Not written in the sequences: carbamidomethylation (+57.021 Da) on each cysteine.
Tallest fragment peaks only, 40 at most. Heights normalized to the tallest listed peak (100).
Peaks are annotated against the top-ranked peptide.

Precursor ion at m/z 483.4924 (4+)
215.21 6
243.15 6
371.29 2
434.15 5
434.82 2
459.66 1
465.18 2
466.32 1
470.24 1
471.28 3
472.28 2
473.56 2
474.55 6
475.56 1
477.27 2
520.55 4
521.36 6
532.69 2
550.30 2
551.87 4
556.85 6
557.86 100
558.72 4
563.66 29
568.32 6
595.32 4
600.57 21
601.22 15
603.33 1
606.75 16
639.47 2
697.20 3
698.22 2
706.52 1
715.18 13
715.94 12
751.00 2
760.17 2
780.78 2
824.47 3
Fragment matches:
m/z 697.20: y5
m/z 715.18: y12^2+
m/z 563.66: y14^3+
m/z 606.75: y15^3+
m/z 243.15: b2
m/z 751.00: b13^2+
m/z 824.47: b14^2+
m/z 557.86: y14-H2O^3+
m/z 215.21: a2
m/z 698.22: y5 13C
Ranked matches: {"LEQMPSK(+6.02)EDAVEHFMK(+6.02)": 0.99}
Modified residues: a heavy SILAC label on K7 and a heavy SILAC label on K16 | Theoretical neutral mass: 1929.9367 Da | Mass error: +1.9 ppm | Cleavages seen: 6 of 15 | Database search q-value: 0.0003 | Protein: Poly [ADP-ribose] polymerase (Parp1, Q921K2) | Species: Mus musculus | Observed mass: 1929.940 Da

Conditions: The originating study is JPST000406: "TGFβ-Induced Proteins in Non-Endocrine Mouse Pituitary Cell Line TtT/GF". Material from Mus musculus was analysed. Conditions of this sample: strain: TtT/GF; material: cultured cells; silac mix: vehicle (light) and SB431542 TGFβ receptor I inhibitor (heavy); fraction: fraction 5. The proteins were cleaved with trypsin. What were the spectra measured on? LTQ Orbitrap. Fragment tolerance: 0.5 m/z.